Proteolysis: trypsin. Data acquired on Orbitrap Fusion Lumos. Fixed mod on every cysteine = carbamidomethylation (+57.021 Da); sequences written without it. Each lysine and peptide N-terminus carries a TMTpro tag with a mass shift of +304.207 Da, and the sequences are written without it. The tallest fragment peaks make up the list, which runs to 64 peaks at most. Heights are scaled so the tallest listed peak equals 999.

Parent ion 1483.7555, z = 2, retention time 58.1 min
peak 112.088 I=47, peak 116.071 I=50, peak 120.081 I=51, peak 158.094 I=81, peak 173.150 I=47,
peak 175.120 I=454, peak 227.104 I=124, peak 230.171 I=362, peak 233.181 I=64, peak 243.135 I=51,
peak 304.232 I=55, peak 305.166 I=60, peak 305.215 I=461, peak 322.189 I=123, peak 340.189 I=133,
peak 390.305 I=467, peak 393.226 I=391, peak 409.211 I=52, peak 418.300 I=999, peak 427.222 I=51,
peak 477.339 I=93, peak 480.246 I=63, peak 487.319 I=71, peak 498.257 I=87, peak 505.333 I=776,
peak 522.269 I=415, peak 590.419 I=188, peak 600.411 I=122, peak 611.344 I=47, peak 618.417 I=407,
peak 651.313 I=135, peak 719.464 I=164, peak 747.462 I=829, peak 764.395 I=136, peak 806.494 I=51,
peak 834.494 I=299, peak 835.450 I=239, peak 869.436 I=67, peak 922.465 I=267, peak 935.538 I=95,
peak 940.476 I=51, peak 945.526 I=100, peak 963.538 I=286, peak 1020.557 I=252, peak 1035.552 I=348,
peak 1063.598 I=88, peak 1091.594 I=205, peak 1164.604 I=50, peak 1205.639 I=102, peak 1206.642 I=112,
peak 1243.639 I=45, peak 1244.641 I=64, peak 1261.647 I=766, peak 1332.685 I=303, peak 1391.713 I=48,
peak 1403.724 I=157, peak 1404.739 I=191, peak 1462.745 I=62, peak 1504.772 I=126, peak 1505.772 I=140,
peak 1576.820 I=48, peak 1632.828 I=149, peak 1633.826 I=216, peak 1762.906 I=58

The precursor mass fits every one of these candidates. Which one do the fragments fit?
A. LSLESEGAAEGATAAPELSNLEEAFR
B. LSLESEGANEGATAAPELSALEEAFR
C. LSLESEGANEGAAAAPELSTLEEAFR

Answer: B
Tally of matched b and y ions: 14 for A, 25 for B and 19 for C.

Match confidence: firm
What each peak is: y1 (175.120), y2 (322.189), y3 (393.226), y4 (522.269), y5 (651.313), y6 (764.395), y8 (922.465), y9 (1035.552), y10 (1164.604), y11 (1261.647), y12 (1332.685), y13 (1403.724), y14 (1504.772), y16 (1632.828), b1 (418.300), b2 (505.333), b3 (618.417), b4 (747.462), b5 (834.494), b6 (963.538), b7 (1020.557), b8 (1091.594), b9 (1205.639), b11 (1391.713), b12 (1462.745), y1-17 (158.094), y2-17 (305.166), y11-18 (1243.639), b2-18 (487.319), b3-18 (600.411), b6-18 (945.526), a1 (390.305), a2 (477.339), a3 (590.419), a4 (719.464), a5 (806.494), a6 (935.538), a8 (1063.598), int(PE) (227.104), int(LE) (243.135), int(PEL) (340.189), int(PELS) (427.222), int(PELSA) (498.257), int(PELSAL) (611.344), imm(R-17) (112.088), imm(F) (120.081), tag ion (305.215), b9 13C (1206.642), y11-18 13C (1244.641), y13 13C (1404.739), y14 13C (1505.772), y16 13C (1633.826)